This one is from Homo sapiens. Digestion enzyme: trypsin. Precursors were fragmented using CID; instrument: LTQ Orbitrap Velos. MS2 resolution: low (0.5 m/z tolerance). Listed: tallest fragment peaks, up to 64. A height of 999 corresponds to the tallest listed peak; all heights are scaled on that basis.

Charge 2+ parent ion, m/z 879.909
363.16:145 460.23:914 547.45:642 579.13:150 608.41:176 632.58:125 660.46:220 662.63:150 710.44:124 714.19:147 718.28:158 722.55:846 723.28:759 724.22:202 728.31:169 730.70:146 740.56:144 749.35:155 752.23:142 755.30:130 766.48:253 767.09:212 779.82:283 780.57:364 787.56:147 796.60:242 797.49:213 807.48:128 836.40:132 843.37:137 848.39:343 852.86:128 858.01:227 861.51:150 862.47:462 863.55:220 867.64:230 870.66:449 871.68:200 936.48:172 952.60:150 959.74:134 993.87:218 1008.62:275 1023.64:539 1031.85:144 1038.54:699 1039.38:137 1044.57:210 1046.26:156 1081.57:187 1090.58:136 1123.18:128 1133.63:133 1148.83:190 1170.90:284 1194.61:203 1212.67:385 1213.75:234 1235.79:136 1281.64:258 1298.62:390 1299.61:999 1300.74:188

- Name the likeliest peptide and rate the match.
  SLLFGAM[Oxidation]SEM[Oxidation]ISPSEK 0.99

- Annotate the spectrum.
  {"363.16": "y3 +SEK", "460.23": "y4 +P", "547.45": "y5 +S", "660.46": "y6 +I", "807.48": "y7 +M[Oxidation]", "936.48": "y8 +E", "1023.64": "y9 +S", "1298.62": "y12 +GAM[Oxidation]", "723.28": "y13^2 +F", "952.60": "b9", "1212.67": "b11 +M[Oxidation]I", "1299.61": "b12 +S", "1081.57": "b10-H2O", "1194.61": "b11-H2O", "1281.64": "b12-H2O or y12-NH3", "870.66": "p-H2O^2", "1213.75": "b11 isotope", "1300.74": "b12 isotope"}

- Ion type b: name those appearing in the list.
  b9, b11 and b12.